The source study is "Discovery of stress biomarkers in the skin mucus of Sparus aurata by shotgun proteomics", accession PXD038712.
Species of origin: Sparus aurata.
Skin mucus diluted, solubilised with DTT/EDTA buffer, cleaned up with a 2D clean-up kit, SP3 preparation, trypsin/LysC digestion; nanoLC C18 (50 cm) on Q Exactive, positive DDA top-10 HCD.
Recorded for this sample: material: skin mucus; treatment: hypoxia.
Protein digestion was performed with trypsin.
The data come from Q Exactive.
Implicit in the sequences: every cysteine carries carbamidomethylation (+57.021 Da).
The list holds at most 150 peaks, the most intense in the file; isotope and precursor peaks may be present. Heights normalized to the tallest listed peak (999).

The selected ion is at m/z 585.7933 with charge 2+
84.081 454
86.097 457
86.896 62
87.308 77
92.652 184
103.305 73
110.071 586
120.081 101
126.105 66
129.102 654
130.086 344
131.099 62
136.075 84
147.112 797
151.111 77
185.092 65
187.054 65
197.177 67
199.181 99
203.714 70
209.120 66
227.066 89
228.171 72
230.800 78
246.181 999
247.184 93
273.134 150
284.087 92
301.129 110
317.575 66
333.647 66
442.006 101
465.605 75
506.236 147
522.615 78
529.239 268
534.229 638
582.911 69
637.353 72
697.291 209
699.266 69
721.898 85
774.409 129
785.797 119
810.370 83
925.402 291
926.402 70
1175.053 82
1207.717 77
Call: EN[Ammonia-loss]GIHYIDVK 70%
Precursor neutral mass: 1169.572 Da
Fragment ions:
  147.112 y1
  246.181 y2
  637.353 y5
  774.409 y6
  227.066 b2
  284.087 b3
  534.229 b5
  697.291 b6
  810.370 b7
  925.402 b8
  129.102 y1-H2O
  130.086 y1-NH3
  228.171 y2-H2O
  506.236 a5
  273.134 internal-HY-CO
  301.129 internal-HY
  529.239 internal-HYID
  84.081 immonium K-NH3
  86.097 immonium L/I
  110.071 immonium H
  136.075 immonium Y
  247.184 y2 13C
  926.402 b8 13C